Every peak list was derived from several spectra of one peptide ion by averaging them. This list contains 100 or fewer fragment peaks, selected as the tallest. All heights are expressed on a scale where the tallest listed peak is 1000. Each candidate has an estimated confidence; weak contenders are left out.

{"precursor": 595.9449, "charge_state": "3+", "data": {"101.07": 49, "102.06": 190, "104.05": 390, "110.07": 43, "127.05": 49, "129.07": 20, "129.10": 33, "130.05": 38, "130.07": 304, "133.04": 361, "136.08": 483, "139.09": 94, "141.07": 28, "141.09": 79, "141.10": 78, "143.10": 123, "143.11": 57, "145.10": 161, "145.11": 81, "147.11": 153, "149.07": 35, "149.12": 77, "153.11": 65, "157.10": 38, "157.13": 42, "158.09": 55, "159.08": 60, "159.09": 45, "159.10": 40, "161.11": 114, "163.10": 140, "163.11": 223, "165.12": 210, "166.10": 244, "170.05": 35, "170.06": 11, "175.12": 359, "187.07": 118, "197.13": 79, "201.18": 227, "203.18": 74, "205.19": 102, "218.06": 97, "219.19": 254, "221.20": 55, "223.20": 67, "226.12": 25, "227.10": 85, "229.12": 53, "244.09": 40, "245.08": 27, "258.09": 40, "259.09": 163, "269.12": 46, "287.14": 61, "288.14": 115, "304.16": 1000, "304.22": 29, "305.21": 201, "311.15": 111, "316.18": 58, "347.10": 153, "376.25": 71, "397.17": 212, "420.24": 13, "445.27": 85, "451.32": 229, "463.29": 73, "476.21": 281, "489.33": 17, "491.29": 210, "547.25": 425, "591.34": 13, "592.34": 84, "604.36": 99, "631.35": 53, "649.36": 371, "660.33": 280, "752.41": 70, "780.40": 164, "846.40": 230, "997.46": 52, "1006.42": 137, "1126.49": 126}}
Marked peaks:
175.12: y1 +R
304.16: y2 +E
476.21: y4 +GD
547.25: y5 +A
660.33: y6 +L
846.40: y8 +GE
1006.42: y9 +C[+57.0215]
491.29: b1 +[+304.2054]-W
592.34: b2 +T
649.36: b3 +G
780.40: b4 +M
997.46: b6 +C[+57.0215]G
1126.49: b7 +E
158.09: y1-NH3
287.14: y2-NH3
631.35: b3-H2O
463.29: a1
752.41: a4
244.09: internal AGD
347.10: internal C[+57.0215]GE
102.06: immonium E
104.05: immonium M
133.04: immonium C(cam)
159.09: immonium W
305.21: whole tag
ID: [+304.2054]-WTGMC[+57.0215]GELAGDER
Estimated confidence: almost certain, 99%
Molecular formula: C67[13C]7H116N21[15N]O25S2; Bond coverage: 11 of 12; Source protein: Phosphoenolpyruvate-protein phosphotransferase (ptsI, P08839); Protein positions: 498-510; Order taken from the database: G10-D11

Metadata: The sample material stems from Escherichia coli. Fragmented using HCD.